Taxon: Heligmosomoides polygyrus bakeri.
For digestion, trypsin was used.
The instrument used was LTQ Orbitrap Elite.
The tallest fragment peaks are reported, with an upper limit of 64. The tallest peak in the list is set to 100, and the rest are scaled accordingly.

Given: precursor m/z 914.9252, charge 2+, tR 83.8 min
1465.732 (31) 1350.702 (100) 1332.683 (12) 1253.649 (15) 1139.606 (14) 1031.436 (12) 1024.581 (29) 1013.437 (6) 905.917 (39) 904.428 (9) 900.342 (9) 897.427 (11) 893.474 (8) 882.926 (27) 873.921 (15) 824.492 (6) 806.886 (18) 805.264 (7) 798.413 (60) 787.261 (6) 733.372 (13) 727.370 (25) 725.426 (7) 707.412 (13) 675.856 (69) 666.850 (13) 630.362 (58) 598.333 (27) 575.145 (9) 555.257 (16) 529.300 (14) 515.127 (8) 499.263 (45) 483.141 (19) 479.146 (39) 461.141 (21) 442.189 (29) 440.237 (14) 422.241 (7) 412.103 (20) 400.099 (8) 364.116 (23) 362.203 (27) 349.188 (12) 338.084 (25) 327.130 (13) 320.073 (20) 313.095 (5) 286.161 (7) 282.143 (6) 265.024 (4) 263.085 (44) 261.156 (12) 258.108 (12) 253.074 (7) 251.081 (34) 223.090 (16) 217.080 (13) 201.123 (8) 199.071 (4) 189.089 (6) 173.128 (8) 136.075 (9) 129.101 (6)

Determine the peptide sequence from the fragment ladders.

The 2+ precursor ion, m/z 914.9252, has neutral mass 1827.836 Da.

y-ion ladder, read starting at the C-terminus, from H2O plus a proton (19.018):
y2 261.156: +242.138 = a gap consistent with E + L/I, or K + N
y3 362.203: +101.047 = T
y4 499.263: +137.060 = H
y5 598.333: +99.070 = V
y6 727.370: +129.037 = E
y7 798.413: +71.043 = A
y9 1024.581: +226.168 = a mass that would fit L/I + L/I
y10 1139.606: +115.025 = D
y11 1253.649: +114.043 = N
y12 1350.702: +97.053 = P
y13 1465.732: +115.030 = D
MH+ minus the last y ion: 363.11 = a stretch of undetermined residues

b ladder (N-terminus first), start = proton (1.007):
b2 217.080: +216.073 = a gap consistent with D + T, or E + S
b3 364.116: +147.036 = M(+15.99)
b4 479.146: +115.030 = D
b? 805.264: +326.118 = a mass that would fit Y + Y
b? 1031.436: +226.172 = a mass that would fit L/I + L/I

From these steps alone: <216.073>M[Oxidation]DPND<226.172>AEVHT<242.138>.

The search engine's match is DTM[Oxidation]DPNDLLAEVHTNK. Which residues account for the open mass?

216.073 Da is DT, whose residues add up to 216.075.
226.172 Da is LL, whose residues add up to 226.168.
242.138 Da is NK, whose residues add up to 242.138.
The peptide's calculated mass is 1827.831 Da.

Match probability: 99%
Fragment matches:
* 1350.702 = y12
* 675.856 = y12^2+
* 798.413 = y7
* 499.263 = y4
* 905.917 = parent-18^2+
* 479.146 = b4
* 1465.732 = y13
* 1024.581 = y9
* 362.203 = y3
* 598.333 = y5
* 882.926 = parent-64^2+
* 727.370 = y6
* 364.116 = b3
* 806.886 = y14^2+
* 1253.649 = y11
* 1139.606 = y10
* 217.080 = b2
* 733.372 = y13^2+
* 666.850 = y12-18^2+
* 327.130 = int. DPN
* 1031.436 = b9
* 1332.683 = y12-18
* 261.156 = y2
* 900.342 = b8-18
* 805.264 = b7
* 129.101 = y1-18
* 189.089 = a2
* 1013.437 = b9-18
* 787.261 = b7-18
* 199.071 = b2-18